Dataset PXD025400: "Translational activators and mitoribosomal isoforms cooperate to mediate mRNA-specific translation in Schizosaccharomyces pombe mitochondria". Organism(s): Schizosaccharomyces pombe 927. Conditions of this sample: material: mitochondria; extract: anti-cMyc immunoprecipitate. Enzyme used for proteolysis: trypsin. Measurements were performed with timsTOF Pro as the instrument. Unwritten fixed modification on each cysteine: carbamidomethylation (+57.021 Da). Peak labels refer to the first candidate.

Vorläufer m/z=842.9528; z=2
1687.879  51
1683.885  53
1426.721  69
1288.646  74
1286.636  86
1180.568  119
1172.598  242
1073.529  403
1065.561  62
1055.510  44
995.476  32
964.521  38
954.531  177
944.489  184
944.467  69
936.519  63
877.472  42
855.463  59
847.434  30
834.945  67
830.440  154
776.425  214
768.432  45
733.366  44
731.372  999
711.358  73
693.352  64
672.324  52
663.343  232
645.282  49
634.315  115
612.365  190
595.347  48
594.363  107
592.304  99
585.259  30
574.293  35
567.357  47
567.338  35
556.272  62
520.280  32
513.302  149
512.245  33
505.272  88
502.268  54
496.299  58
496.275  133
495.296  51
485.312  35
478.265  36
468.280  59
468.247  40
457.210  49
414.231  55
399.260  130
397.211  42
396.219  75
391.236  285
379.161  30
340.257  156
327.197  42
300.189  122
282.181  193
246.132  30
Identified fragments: 282.181 b3-H2O+; 300.189 b3+; 391.236 y3+; 399.260 b4+; 485.312 a5+; 495.296 b5-H2O+; 496.275 b5-NH3+; 502.268 y4-H2O+; 513.302 b5+; 520.280 y4+; 594.363 b6-H2O+; 595.347 b6-NH3+; 612.365 b6+; 634.315 y5+; 693.352 y12++; 731.372 y6+; 830.440 y7+; 855.463 b8+; 936.519 b9-H2O+; 944.489 y8+; 954.531 b9+; 1055.510 y9-H2O+; 1073.529 y9+; 1172.598 y10+; 1286.636 y11+
Ranking:
1. VSLVNVENVPNEPFK (almost certain)
Modified residues: none; Formula: C76H121N19O24; Calculated mass: 1683.8832 Da; Error: +4.7 ppm; Bonds covered: 10 of 14; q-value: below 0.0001; From protein: Lon protease homolog, mitochondrial (pim1, Q09769); Organism: Schizosaccharomyces pombe; Neutral mass: 1683.891 Da; Residues the ladder does not order: V1-L3, P13-K15